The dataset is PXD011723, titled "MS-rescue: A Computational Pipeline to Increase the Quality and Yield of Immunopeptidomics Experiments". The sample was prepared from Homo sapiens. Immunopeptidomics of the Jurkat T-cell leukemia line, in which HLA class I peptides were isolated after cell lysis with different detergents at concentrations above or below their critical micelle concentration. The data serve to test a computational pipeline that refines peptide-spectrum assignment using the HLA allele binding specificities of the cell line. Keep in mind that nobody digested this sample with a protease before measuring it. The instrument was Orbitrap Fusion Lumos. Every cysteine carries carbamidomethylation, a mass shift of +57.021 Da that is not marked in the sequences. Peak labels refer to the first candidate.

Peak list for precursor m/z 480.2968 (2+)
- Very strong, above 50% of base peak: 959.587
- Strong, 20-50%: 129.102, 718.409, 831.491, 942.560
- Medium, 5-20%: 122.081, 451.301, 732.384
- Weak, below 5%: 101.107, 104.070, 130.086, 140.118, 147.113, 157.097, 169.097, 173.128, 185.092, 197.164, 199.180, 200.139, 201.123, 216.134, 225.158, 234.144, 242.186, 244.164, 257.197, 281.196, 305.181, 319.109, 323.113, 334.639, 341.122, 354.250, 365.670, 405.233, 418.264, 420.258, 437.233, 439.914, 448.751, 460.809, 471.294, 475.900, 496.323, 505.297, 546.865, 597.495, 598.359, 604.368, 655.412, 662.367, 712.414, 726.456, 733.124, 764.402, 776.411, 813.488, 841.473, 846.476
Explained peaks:
101.107 → a1
129.102 → y1-H2O
130.086 → y1-NH3
147.113 → y1
201.123 → y4-NH3++
216.134 → y2-H2O
225.158 → b2-NH3
234.144 → y2
242.186 → b2
305.181 → y3
418.264 → y4
471.294 → prec-H2O++
505.297 → y5
604.368 → y6
655.412 → b6
718.409 → y7
726.456 → b7
813.488 → b8
831.491 → y8
959.587 → prec
Match: KLNVSLASK
How sure: 99%
Other possibilities: none found
Chemical formula: C42H78N12O13
Calculated mass: 958.5811 Da
Precursor mass error: -2.2 ppm
Intensity explained: 68%
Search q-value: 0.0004
Protein: Shugoshin 2 (SGO2, Q562F6)
Position in protein: 30-38
Species: Homo sapiens
Neutral mass: 958.579 Da